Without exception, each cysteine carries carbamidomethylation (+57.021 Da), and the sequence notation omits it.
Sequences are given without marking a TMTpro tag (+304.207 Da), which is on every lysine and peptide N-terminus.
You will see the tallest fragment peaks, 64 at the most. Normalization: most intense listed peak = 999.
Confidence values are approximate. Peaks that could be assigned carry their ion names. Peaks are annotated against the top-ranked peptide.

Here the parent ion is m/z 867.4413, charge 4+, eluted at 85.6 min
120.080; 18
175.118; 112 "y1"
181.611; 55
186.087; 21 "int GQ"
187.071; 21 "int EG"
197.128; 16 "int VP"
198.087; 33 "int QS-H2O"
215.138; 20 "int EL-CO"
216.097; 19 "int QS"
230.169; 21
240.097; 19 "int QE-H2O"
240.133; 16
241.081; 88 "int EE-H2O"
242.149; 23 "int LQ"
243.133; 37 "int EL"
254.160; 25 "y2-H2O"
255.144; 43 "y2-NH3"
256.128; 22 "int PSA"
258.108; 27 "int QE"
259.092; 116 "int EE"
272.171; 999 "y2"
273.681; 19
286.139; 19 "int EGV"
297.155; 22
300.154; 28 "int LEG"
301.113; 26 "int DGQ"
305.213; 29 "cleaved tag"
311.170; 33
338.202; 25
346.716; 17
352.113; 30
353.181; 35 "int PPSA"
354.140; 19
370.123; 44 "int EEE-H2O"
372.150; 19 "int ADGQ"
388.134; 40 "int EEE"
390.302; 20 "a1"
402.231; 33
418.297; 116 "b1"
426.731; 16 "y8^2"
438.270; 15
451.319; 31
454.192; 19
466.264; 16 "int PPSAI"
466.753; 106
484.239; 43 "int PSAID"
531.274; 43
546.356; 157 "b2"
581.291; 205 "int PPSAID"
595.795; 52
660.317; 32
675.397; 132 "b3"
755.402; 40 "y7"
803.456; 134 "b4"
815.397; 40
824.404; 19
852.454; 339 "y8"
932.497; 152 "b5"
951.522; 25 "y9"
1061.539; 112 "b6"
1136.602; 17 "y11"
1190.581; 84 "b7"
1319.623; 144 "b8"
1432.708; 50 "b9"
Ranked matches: {"LQEQEEEELQSVLEGVADGQVPPSAIDPR": 0.99}
Chemical formula: C142[13C]7H241N37[15N]2O55 | Monoisotopic mass: 3465.7436 Da | Precursor error: -2.2 ppm | Explained intensity: 85% | Bonds covered: 15 of 28 | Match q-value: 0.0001 | Source protein: DNA polymerase delta catalytic subunit (POLD1, P28340) | Location: 50-78 | Organism: Homo sapiens | Measured neutral mass: 3465.736 Da

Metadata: Organism: Homo sapiens. Digest: trypsin. Instrument: Orbitrap Eclipse; fragmentation: HCD.